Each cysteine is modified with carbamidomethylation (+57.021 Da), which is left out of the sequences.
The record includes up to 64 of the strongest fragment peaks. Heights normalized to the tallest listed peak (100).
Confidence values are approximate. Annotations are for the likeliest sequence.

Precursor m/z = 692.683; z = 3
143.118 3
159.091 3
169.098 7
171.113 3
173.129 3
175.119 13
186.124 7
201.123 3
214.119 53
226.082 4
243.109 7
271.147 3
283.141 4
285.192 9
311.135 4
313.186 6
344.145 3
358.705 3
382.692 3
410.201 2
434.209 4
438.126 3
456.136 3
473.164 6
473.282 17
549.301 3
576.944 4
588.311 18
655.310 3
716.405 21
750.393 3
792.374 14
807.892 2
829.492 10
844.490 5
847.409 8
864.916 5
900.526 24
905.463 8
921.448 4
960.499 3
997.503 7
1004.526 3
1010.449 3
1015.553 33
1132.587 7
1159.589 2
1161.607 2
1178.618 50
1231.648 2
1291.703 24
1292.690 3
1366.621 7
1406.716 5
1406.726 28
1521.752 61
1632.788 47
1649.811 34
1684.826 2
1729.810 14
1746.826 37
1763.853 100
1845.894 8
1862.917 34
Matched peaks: 1763.85 (y15) | 1521.75 (y13) | 214.12 (b3) | 1178.62 (y10) | 1632.79 (y14-NH3) | 1746.83 (y15-NH3) | 1649.81 (y14) | 1862.92 (y16) | 1015.55 (y9) | 1406.73 (y12) | 900.53 (y8) | 1291.70 (y11) | 716.41 (y6) | 588.31 (y5) | 473.28 (y4) | 175.12 (y1) | 829.49 (y7) | 285.19 (a4) | 1845.89 (y16-NH3) | 243.11 (internal-NQ) | 186.12 (a3) | 313.19 (b4) | 473.16 (internal-NQDD) | 358.71 (y6(2+)) | 344.15 (internal-DDL) | 410.20 (b5-NH3)
Top hit: GGVVNQDDLYDALKDNAIR, firm, 99%
Mods: none
Molecular formula: C88H142N26O32
Calculated mass: 2075.0283 Da
Share of listed intensity explained: 79%
Backbone bonds with an ion: 14 of 18
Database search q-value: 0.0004
Protein's organism: Nematostella vectensis
Measured neutral mass: 2075.027 Da
Order not shown by the fragments: G1-V3, N16-I18

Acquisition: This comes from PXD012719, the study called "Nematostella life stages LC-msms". Biological source: Nematostella vectensis. Proteins were cut into peptides with trypsin. Run on Q Exactive. Where isotope peaks gave a fragment's charge, it was converted to its singly charged m/z.